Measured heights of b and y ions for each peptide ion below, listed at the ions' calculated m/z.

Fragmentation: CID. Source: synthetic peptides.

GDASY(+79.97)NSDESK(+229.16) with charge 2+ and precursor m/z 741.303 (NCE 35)
244.093 30 b3
331.125 80 b4
376.276 519 y1
397.708 20 y5^2
454.730 30 y6^2
463.308 999 y2
574.154 150 b5
576.245 60 y7^2
592.350 420 y3
619.761 190 y8^2
655.279 509 y9^2
688.197 719 b6
707.377 609 y4
712.793 519 y10^2
775.229 80 b7
794.409 430 y5
890.256 170 b8
908.452 400 y6
1019.299 80 b9
1106.331 80 b10
1151.482 80 y7
1238.514 30 y8
1309.551 100 y9

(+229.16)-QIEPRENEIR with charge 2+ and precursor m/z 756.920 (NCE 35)
288.203 472 y2
330.669 33 y5^2
358.229 121 b1
417.246 33 y3
457.246 66 y7^2
471.313 121 b2
491.780 11 b6^2
531.289 220 y4
548.801 11 b7^2
578.309 33 y9^2
600.355 999 b3
613.322 88 b8^2
660.331 110 y5
669.864 121 b9^2
697.408 22 b4
853.509 143 b5
913.485 768 y7
982.552 176 b6
1042.528 33 y8
1096.595 66 b7
1155.612 22 y9
1225.637 922 b8
1338.721 220 b9

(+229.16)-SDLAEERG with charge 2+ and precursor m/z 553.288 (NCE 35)
232.140 160 y2
317.202 40 b1
361.183 749 y3
395.190 10 y7^2
432.229 569 b2
490.226 60 y4
515.772 420 b7^2
561.263 40 y5
616.350 330 b4
674.347 599 y6
745.393 999 b5
789.374 60 y7
874.436 220 b6

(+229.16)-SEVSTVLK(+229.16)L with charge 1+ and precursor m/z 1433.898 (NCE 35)
446.245 40 b2
489.360 70 y2
545.313 60 b3
602.444 120 y3
632.345 50 b4
701.512 60 y4
733.393 130 b5
802.560 60 y5
832.461 240 b6
889.592 110 y6
945.545 280 b7
988.660 80 y7
1117.703 50 y8
1302.803 999 b8

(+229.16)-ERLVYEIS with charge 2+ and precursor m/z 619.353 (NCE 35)
219.134 20 y2
359.213 30 b1
364.237 30 b4^2
445.768 90 b5^2
510.290 969 b6^2
511.240 919 y4
515.314 30 b2
566.832 999 b7^2
610.308 350 y5
628.398 10 b3
727.466 40 b4
879.493 30 y7
890.530 40 b5
1019.572 160 b6
1132.656 10 b7

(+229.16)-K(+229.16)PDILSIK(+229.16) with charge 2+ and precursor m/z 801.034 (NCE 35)
376.276 250 y1
489.360 100 y2
513.342 20 b5^2
556.858 50 b6^2
576.392 260 y3
587.428 979 b1
613.400 20 b7^2
684.481 20 b2
689.476 110 y4
802.560 40 y5
912.592 80 b4
917.587 20 y6
1014.640 999 y7
1025.676 120 b5
1112.708 60 b6
1225.792 90 b7

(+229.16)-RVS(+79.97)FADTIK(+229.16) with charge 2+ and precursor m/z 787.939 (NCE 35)
353.221 30 y4^2
376.276 480 y1
386.271 100 b1
400.207 40 b4^2
435.725 10 b5^2
462.274 20 y6^2
485.340 140 b2
489.360 140 y2
493.239 10 b6^2
543.763 370 b7^2
590.407 999 y3
600.305 539 b8^2
652.338 40 b3
705.434 140 y4
776.472 160 y5
799.406 50 b4
870.444 50 b5
923.540 300 y6
985.471 450 b6
1086.518 30 b7
1090.538 160 y7
1189.607 50 y8
1199.602 120 b8

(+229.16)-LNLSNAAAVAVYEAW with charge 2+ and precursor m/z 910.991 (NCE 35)
276.134 19 y2
405.177 38 y3
457.297 38 b2
568.240 245 y4
570.381 38 b3
657.413 19 b4
667.309 132 y5
738.346 490 y6
771.456 57 b5
837.414 113 y7
842.493 113 b6
913.530 19 b7
979.488 57 y9
984.568 207 b8
1083.636 999 b9
1154.673 340 b10
1253.741 585 b11
1416.805 75 b12
1545.847 19 b13

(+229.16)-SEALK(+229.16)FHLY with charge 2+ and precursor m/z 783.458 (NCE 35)
317.202 20 b1
432.224 30 y3
446.245 70 b2
494.316 90 b5^2
517.282 50 b3
567.850 140 b6^2
579.293 30 y4
625.361 10 y8^2
630.366 40 b4
636.379 999 b7^2
692.921 519 b8^2
936.550 60 y5
987.624 90 b5
1049.635 40 y6
1120.672 60 y7
1134.692 70 b6
1249.714 20 y8

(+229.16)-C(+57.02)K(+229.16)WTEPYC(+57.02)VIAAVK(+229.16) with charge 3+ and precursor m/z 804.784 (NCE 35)
273.694 30 y3^2
374.233 30 b2^2
376.276 899 y1
390.201 20 b1
415.289 30 y6^2
467.273 30 b3^2
475.344 450 y2
517.797 120 b4^2
546.381 769 y3
576.836 20 y8^2
582.318 559 b5^2
617.418 999 y4
625.362 60 y9^2
630.844 140 b6^2
689.884 80 y10^2
712.376 310 b7^2
730.502 799 y5
740.408 430 y11^2
747.459 400 b2
792.391 819 b8^2
829.571 210 y6
833.447 50 y12^2
841.925 869 b9^2
898.467 739 b10^2
933.538 929 b3
969.505 549 b12^2
989.602 180 y7
1012.076 60 y13^2
1019.039 180 b13^2
1034.586 80 b4
1152.665 30 y8
1163.628 300 b5
1249.718 190 y9
1378.760 110 y10
1423.744 30 b7
1479.808 20 y11
1682.844 20 b9

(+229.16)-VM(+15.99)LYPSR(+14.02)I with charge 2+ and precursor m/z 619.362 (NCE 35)
302.219 90 y2
325.187 20 y5^2
329.239 739 b1
389.251 20 y3
455.247 150 y7^2
476.274 180 b2
486.303 460 y4
553.815 639 b7^2
589.358 509 b3
649.367 390 y5
752.421 999 b4
762.451 360 y6
849.474 30 b5
909.486 509 y7
936.506 230 b6

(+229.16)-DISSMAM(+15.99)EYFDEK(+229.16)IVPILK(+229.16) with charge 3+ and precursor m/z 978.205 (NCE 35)
345.197 38 b1
376.276 77 y1
458.281 38 b2
489.360 77 y2
634.957 115 y7^2
699.497 999 y4
756.992 38 y9^2
763.386 38 b5
798.565 154 y5
830.526 38 y10^2
834.423 77 b6
911.649 115 y6
1011.484 115 b13^2
1068.026 192 b14^2
1085.615 423 y14^2
1110.501 38 b8
1117.560 384 b15^2
1222.628 38 b17^2
1535.660 77 b11